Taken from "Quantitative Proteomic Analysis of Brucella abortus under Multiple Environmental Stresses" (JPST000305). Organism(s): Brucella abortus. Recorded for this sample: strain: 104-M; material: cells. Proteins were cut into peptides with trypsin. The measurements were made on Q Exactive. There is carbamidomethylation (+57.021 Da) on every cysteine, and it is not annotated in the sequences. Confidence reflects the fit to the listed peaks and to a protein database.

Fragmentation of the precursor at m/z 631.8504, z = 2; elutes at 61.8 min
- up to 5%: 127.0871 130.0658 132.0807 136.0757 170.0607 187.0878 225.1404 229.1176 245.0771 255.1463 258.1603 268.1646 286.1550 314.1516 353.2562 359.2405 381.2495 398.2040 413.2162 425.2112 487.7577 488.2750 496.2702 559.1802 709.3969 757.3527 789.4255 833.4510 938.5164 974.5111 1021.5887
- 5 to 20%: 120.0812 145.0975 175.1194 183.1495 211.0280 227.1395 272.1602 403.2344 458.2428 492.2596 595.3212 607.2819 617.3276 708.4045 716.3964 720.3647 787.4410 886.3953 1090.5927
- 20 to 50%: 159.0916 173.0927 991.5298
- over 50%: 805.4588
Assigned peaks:
136.08,immonium Y
145.10,a2+
159.09,immonium W
173.09,b2+
175.12,y1+
258.16,int VW-CO
268.16,int PIG
272.16,b3+
286.16,int VW
381.25,int PIGI
403.23,y7++
425.21,y3+
458.24,b4+
487.76,y8-NH3++
496.27,y8++
595.32,y5+
708.40,y6+
787.44,y7-H2O+
805.46,y7+
974.51,y8-NH3+
991.53,y8+
1090.59,y9+
Plausible peptides:
  TAVWPIGIYSR: 0.99
Theoretical neutral mass: 1261.6819 Da | Mass error: +3.4 ppm | Intensity explained: 73% | Backbone bonds with an ion: 7 of 10 | Neutral mass: 1261.686 Da | Termini: one end was not made by the enzyme | Order not shown by the fragments: T1-A2, G7-I8, Y9-S10